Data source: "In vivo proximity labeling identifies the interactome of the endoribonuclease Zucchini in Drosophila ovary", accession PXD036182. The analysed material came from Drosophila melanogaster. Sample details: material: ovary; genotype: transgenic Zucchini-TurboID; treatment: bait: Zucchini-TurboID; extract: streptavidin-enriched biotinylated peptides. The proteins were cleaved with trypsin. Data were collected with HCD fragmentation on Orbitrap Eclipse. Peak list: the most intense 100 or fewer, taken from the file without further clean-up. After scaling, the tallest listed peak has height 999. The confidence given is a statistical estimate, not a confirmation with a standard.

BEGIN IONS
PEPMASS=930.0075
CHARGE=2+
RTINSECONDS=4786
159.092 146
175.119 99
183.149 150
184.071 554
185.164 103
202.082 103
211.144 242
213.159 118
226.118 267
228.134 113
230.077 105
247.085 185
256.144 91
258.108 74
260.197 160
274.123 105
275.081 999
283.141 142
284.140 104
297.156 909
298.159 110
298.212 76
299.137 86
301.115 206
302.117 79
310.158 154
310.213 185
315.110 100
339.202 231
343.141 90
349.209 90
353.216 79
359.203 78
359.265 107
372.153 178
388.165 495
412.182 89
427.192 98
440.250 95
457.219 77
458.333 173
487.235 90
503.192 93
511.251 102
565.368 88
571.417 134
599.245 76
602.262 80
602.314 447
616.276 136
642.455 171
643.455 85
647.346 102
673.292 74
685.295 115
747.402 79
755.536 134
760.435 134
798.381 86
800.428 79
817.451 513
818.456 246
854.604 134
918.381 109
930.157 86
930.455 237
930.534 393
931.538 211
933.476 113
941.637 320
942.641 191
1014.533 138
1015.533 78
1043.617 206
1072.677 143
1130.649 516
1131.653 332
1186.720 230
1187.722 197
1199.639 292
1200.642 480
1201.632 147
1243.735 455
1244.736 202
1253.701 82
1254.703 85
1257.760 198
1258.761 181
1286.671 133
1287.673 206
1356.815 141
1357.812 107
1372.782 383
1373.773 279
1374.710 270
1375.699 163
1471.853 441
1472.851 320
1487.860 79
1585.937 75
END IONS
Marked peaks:
175.12: y1 +R
647.35: y6
760.44: y7 +I
817.45: y8 +G
1043.62: y10 +II
1130.65: y11 +S
1243.74: y12 +L
1356.82: y13 +L
1487.86: y14 +M
230.08: b2 +ND
301.12: b3 +A
372.15: b4 +A
503.19: b5 +M
616.28: b6 +L
800.43: y8-NH3
599.25: b6-NH3
798.38: b8-H2O
202.08: a2
302.12: b3 13C
818.46: y8 13C
1131.65: y11 13C
1244.74: y12 13C
1357.81: y13 13C
Peptide call: NDAAMLLSIIGITNTVGR
Confidence in the match: firm
Could also be: none close
Chemical formula: C79H139N23O26S | Monoisotopic mass: 1857.9982 Da | Matched intensity: 22% | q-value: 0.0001 | Source protein: GH22266p (Dmel\CG13907, Q9W0L6) | Position in protein: 605-622 | Taxon: Drosophila melanogaster | Observed mass: 1858.000 Da